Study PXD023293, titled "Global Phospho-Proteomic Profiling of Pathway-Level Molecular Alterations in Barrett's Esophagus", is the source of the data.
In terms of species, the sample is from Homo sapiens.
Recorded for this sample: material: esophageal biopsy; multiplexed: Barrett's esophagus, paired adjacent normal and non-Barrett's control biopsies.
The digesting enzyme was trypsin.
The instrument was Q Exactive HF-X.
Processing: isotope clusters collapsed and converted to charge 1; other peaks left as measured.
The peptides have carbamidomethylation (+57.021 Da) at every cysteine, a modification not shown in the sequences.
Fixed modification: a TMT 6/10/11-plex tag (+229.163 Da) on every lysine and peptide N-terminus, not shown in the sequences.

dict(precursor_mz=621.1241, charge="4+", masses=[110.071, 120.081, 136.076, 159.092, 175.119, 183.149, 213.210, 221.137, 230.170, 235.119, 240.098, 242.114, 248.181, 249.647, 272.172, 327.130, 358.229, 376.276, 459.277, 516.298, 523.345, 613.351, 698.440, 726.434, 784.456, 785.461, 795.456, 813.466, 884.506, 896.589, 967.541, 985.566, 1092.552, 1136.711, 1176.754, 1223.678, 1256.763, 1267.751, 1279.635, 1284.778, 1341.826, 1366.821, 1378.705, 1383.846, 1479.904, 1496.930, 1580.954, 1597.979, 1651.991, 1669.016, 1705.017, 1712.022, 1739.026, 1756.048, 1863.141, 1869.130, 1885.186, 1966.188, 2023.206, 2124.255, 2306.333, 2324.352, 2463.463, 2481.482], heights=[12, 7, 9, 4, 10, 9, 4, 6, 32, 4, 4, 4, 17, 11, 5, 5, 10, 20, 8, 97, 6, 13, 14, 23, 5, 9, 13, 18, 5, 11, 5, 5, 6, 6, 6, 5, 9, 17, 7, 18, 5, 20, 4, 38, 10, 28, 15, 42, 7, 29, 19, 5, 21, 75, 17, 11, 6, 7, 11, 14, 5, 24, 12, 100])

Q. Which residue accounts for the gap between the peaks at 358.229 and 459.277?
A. The distance between the peaks is 101.048, which fits the residue mass of threonine (T), 101.048.

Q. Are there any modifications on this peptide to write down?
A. No, nothing to report.

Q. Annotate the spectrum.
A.
  175.119 y1
  272.172 y2
  896.589 y6
  1284.778 y9
  1383.846 y10
  1496.930 y11
  1597.979 y12
  1669.016 y13
  1756.048 y14
  1869.130 y15
  1966.188 y16
  2023.206 y17
  2124.255 y18
  358.229 b1
  459.277 b2
  516.298 b3
  613.351 b4
  726.434 b5
  813.466 b6
  884.506 b7
  1136.711 y8-NH3
  1267.751 y9-NH3
  1366.821 y10-NH3
  1479.904 y11-NH3
  1580.954 y12-NH3
  1651.991 y13-NH3
  1739.026 y14-NH3
  795.456 b6-H2O
  967.541 b8-H2O
  698.440 a5
  2481.482 p
  230.170 whole tag

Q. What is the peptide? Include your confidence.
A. QTGPISATLVMTRPIKGPR
Reliability: 0.99

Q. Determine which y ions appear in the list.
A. y1, y2, y6, y9, y10, y11, y12, y13, y14, y15, y16, y17 and y18.

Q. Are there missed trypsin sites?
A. 1, C-terminal to K16.

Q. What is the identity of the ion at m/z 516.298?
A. The m/z 516.298 peak is b3, meaning the first 3 residues (QTG), charge 1+.